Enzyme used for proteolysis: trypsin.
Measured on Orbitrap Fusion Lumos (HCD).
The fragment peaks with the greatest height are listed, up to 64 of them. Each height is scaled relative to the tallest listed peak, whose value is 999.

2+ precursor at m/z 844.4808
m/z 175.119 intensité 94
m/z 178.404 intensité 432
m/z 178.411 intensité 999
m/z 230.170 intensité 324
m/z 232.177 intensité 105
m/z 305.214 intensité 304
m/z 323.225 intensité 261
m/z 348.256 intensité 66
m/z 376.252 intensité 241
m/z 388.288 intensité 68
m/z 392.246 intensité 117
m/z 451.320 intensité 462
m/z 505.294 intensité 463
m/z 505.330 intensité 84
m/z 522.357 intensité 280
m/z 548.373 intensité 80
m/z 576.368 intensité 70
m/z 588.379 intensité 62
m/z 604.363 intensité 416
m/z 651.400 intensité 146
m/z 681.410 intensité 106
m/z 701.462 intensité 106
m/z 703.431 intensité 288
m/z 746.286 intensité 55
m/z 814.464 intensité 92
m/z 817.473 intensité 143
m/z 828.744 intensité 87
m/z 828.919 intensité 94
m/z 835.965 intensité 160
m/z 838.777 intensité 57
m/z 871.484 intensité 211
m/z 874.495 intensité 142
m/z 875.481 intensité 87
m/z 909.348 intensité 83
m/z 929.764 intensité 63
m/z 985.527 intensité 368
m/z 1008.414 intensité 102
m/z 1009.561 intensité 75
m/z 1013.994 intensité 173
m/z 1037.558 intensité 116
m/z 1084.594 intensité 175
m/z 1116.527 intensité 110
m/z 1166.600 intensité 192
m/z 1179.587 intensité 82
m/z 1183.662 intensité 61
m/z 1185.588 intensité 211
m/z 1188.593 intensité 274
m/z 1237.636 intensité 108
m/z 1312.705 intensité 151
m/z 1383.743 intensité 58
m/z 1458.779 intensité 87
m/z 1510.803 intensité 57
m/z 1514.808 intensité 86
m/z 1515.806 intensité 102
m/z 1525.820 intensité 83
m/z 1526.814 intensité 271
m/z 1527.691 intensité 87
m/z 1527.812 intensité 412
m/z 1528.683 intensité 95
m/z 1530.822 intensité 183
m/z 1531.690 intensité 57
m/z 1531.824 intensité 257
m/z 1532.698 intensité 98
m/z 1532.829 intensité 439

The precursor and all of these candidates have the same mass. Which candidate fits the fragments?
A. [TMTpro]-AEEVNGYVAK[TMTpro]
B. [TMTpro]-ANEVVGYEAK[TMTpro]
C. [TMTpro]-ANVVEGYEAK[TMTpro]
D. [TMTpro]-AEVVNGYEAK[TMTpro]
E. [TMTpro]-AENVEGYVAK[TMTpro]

Final answer: D, [TMTpro]-AEVVNGYEAK[TMTpro].

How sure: 0.99
Peak assignments:
  505.294 b2
  451.320 y1
  604.363 b3
  985.527 y6
  305.214 whole tag
  703.431 b4
  522.357 y2
  376.252 b1
  871.484 y5
  1166.600 b8
  1084.594 y7
  835.965 prec-NH3++
  1312.705 y9
  651.400 y3
  817.473 b5
  874.495 b6
  1037.558 b7
  1237.636 b9
  814.464 y4
  505.330 y2-NH3
  1009.561 a7
  576.368 a3
  348.256 a1
  1183.662 y8